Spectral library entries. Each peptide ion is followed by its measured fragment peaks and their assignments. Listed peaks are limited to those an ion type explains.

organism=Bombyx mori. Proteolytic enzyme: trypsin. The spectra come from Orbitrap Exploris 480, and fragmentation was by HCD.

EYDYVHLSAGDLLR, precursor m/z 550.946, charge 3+
(175.119 922) [y1]
(265.119 420) [a2]
(275.101 296) [b2-18]
(288.203 801) [y2]
(400.197 164) [YVH internal]
(401.287 406) [y3]
(491.282 428) [y9(2+)]
(573.338 329) [y5]
(644.374 311) [y6]
(673.313 305) [b12-18(2+)]
(731.405 999) [y7]
(844.491 903) [y8]
(981.551 329) [y9]
Est. probability: 90%

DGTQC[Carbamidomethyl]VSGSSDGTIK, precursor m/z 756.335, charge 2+
(173.056 66) [b2]
(212.103 93) [TQ-18 internal]
(230.114 89) [TQ internal]
(246.109 52) [a3]
(256.093 246) [b3-18]
(260.198 62) [y2]
(274.102 124) [b3]
(384.153 123) [b4-18]
(400.255 48) [y4-18]
(402.160 71) [b4]
(418.267 133) [y4]
(611.279 50) [y12-17(2+)]
(620.331 52) [y6]
(707.358 67) [y7]
(764.374 297) [y8]
(851.412 999) [y9]
(950.480 328) [y10]
(1092.505 59) [y11-18]
(1110.503 373) [y11]
(1221.536 60) [y12-17]
Est. probability: 99%

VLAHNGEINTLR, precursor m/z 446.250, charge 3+
(158.093 150) [y1-17]
(175.119 999) [y1]
(185.165 391) [a2]
(288.205 218) [y2]
(389.251 145) [y3]
(503.295 380) [y4]
(527.279 191) [y9(2+)]
(616.377 147) [y5]
(721.369 198) [b7]
(802.446 182) [y7]
(916.481 334) [y8]
Est. probability: 99%

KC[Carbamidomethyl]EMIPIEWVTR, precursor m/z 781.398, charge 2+
(158.093 58) [y1-17]
(159.092 46) [W immonium]
(175.119 410) [y1]
(272.105 57) [b2-17]
(289.133 87) [b2]
(421.122 168) [C[Carbamidomethyl]EM internal]
(549.217 61) [b4]
(561.317 81) [y4]
(634.307 95) [a5]
(662.302 106) [b5]
(883.472 36) [y7-17]
(900.495 999) [y7]
(1013.579 160) [y8]
(1144.619 159) [y9]
(1273.664 213) [y10]
(1433.698 216) [y11]
Est. probability: 99%

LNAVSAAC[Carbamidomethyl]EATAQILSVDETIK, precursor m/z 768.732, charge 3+
(173.093 115) [AT internal]
(183.113 154) [LS-18 internal]
(186.088 101) [NA internal]
(197.128 130) [TI-18 internal]
(199.181 178) [IL-28 internal]
(200.104 224) [AQ internal]
(200.140 219) [a2]
(201.124 274) [LS internal]
(211.108 145) [b2-17]
(215.139 88) [TI internal]
(227.176 116) [IL internal]
(228.135 769) [b2]
(232.076 97) [AC[Carbamidomethyl] internal]
(260.197 102) [y2]
(290.081 91) [C[Carbamidomethyl]E internal]
(299.172 773) [b3]
(301.151 101) [TAQ internal]
(361.119 198) [AC[Carbamidomethyl]E internal]
(361.244 168) [y3]
(370.247 107) [a4]
(398.242 182) [b4]
(490.287 205) [y4]
(556.311 101) [b6]
(605.318 313) [y5]
(610.317 107) [b7-17]
(704.386 299) [y6]
(791.417 998) [y7]
(904.502 999) [y8]
(916.426 90) [b9]
(1017.587 392) [y9]
(1128.624 156) [y10-17]
(1145.651 202) [y10]
(1216.671 151) [y11]
(1317.745 90) [y12]
Est. probability: 99%

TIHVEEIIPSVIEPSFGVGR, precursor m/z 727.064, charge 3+
(175.119 128) [y1]
(215.139 103) [b2]
(232.140 42) [y2]
(266.150 148) [PSV-18 internal]
(284.160 103) [PSV internal]
(352.198 128) [b3]
(356.220 48) [EII internal]
(360.195 97) [y7(2+)]
(388.233 100) [y4]
(397.244 46) [IPSV internal]
(451.269 84) [b4]
(526.290 79) [PSVIE internal]
(535.300 98) [y5]
(580.312 69) [b5]
(622.332 90) [y6]
(709.352 342) [b6]
(719.386 999) [y7]
(804.426 87) [b7-18]
(822.439 467) [b7]
(848.424 247) [y8]
(935.524 326) [b8]
(961.514 272) [y9]
(1060.573 62) [y10]
(1101.591 62) [b10-18]
(1147.625 58) [y11]
(1244.656 100) [y12]
(1245.670 112) [y12 isotope]
Est. probability: 99%